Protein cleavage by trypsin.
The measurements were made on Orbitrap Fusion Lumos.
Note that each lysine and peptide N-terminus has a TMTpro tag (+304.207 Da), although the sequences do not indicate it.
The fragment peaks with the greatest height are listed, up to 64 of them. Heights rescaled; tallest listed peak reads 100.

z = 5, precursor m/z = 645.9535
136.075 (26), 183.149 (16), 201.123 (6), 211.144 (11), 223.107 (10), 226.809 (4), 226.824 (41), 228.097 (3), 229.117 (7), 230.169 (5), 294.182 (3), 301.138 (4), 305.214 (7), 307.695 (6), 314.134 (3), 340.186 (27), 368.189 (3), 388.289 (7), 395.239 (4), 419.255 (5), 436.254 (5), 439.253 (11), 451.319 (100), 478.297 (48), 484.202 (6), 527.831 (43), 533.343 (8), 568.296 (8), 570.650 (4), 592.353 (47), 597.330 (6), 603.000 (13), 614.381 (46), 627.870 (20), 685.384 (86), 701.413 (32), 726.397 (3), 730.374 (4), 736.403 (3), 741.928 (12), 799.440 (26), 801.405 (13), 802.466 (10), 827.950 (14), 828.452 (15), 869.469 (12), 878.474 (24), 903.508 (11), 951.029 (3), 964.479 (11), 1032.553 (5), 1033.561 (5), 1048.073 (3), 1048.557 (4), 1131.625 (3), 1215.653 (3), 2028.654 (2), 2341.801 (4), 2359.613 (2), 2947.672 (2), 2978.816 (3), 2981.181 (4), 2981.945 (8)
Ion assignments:
y1: 451.319
y2: 614.381
y2^2+: 307.695
y3: 701.413
y4: 802.466
y5: 903.508
y6: 1032.553
y7: 1131.625
b1: 436.254
b3^2+: 478.297
b4^2+: 527.831
b5^2+: 592.353
b6^2+: 627.870
b7^2+: 685.384
b8^2+: 741.928
b9^2+: 799.440
b10^2+: 827.950
b11^2+: 878.474
b14^2+: 1048.073
b11-H2O^2+: 869.469
internal-PI-CO: 183.149
internal-VE-CO: 201.123
internal-PI: 211.144
internal-VE: 229.117
internal-PIE: 340.186
internal-PIEV: 439.253
internal-PIEVE: 568.296
imm(Y): 136.075
intact tag: 305.214
b10^2+ M+1: 828.452
y6 M+1: 1033.561
Best match: MSKVEADLN(+0.98)GTPIEVETTSYK
Certainty: confident
Chemical formula: C123[13C]21H236N26[15N]6O47S
Calculated monoisotopic mass: 3224.7308 Da
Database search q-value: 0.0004
Source protein: Major outer membrane protein (Bd0427, Q6MQN4)
Location: 213-233
Neutral mass: 3224.731 Da
Stretches of unproven order: S2-K3, P12-E14